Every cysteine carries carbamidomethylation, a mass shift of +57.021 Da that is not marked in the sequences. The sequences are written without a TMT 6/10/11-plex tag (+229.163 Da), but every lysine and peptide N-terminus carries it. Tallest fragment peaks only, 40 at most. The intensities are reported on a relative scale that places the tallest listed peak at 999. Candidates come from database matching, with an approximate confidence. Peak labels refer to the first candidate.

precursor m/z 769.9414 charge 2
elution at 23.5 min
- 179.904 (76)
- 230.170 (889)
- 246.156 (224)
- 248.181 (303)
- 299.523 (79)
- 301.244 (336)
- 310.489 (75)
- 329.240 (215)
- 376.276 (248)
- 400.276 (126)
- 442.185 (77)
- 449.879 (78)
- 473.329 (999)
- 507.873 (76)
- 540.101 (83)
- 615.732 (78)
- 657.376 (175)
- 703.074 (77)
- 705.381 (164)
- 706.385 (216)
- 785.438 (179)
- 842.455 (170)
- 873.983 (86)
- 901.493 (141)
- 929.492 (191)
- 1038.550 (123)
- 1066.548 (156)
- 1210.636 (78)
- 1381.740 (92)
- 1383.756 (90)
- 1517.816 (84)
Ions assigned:
y1+ 376.276
y2+ 473.329
y9+ 1210.636
b1+ 329.240
b2+ 400.276
b4+ 657.376
b5+ 785.438
b6+ 842.455
b7+ 929.492
b8+ 1066.548
a1+ 301.244
a7+ 901.493
a8+ 1038.550
tag ion 230.170
Possible peptides:
  VAQEQGSHPK 0.99
Calculated mass: 1537.8618 Da | Error: +4.2 ppm | Bonds covered: 8 of 9 | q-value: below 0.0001 | Organism: Mus musculus | Order not shown by the fragments: Q3-E4

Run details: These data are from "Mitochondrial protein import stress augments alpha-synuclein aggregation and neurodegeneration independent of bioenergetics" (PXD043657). Sample: Mus musculus. Mouse model of Parkinson disease expressing A53T alpha-synuclein was compared with the same model carrying a mild mitochondrial protein import clogger (Ant1 mutant). Detergent-insoluble fractions of spinal cord were analysed by TMT proteomics to find co-aggregating mitochondrial proteins. Sample details: material: spinal cord, Triton X-100 insoluble fraction; extract: 0.5% Triton X-100 insoluble fraction. The proteins had been digested by trypsin. Mass spectrometer used: Orbitrap Fusion Lumos.